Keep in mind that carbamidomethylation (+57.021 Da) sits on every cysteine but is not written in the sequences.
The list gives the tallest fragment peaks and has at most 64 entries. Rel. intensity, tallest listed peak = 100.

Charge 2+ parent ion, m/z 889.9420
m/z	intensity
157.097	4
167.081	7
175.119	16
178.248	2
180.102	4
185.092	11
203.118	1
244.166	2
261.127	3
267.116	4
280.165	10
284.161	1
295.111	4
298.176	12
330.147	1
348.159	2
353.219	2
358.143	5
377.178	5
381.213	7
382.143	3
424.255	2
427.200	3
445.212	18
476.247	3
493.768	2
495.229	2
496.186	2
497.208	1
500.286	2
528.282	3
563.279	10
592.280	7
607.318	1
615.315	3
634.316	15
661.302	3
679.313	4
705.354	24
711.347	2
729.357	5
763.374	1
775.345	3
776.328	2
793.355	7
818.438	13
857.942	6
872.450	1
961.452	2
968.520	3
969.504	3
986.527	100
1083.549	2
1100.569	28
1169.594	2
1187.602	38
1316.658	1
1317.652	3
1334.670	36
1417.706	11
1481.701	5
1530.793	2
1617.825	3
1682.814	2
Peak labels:
| m/z | ion |
|---|---|
| 175.119 | y1+ |
| 377.178 | y3+ |
| 476.247 | y4+ |
| 563.279 | y5+ |
| 634.316 | y6+ |
| 705.354 | y7+ |
| 818.438 | y8+ |
| 986.527 | y10+ |
| 493.768 | y10++ |
| 1100.569 | y11+ |
| 1187.602 | y12+ |
| 1334.670 | y13+ |
| 1481.701 | y14+ |
| 185.092 | b2+ |
| 298.176 | b3+ |
| 445.212 | b4+ |
| 592.280 | b5+ |
| 679.313 | b6+ |
| 793.355 | b7+ |
| 961.452 | b9+ |
| 872.450 | y9-NH3+ |
| 968.520 | y10-H2O+ |
| 969.504 | y10-NH3+ |
| 1083.549 | y11-NH3+ |
| 1169.594 | y12-H2O+ |
| 1316.658 | y13-H2O+ |
| 1317.652 | y13-NH3+ |
| 1417.706 | y14-CH4SO+ |
| 1530.793 | y15-CH4SO+ |
| 1617.825 | y16-CH4SO+ |
| 167.081 | b2-H2O+ |
| 280.165 | b3-H2O+ |
| 381.213 | b4-CH4SO+ |
| 427.200 | b4-H2O+ |
| 528.282 | b5-CH4SO+ |
| 615.315 | b6-CH4SO+ |
| 661.302 | b6-H2O+ |
| 729.357 | b7-CH4SO+ |
| 775.345 | b7-H2O+ |
| 776.328 | b7-NH3+ |
| 157.097 | a2+ |
| 857.942 | precursor-CH4SO++ |
| 261.127 | int LM[Oxidation] |
| 267.116 | int M[Oxidation]F-CO |
| 295.111 | int M[Oxidation]F |
| 330.147 | int SLM[Oxidation]-H2O |
| 348.159 | int SLM[Oxidation] |
| 353.219 | int PALA |
| 382.143 | int M[Oxidation]FS |
| 424.255 | int PALAA |
| 495.229 | int SLM[Oxidation]F |
| 496.186 | int M[Oxidation]FSN |
Leading candidate: PSLM[Oxidation]FSNPALAASVSDR, probability 0.99
Theoretical neutral mass: 1777.8669 Da
Precursor error: +1.4 ppm
Precursor neutral mass: 1777.869 Da
Peptide ends: one end was not made by the enzyme

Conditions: The biological material was derived from Prevotella intermedia ATCC 25611 = DSM 20706. Conditions of this sample: strain: ATCC 25611. Enzymatic digestion was performed using trypsin. Measurements were performed with Orbitrap Fusion Lumos as the instrument.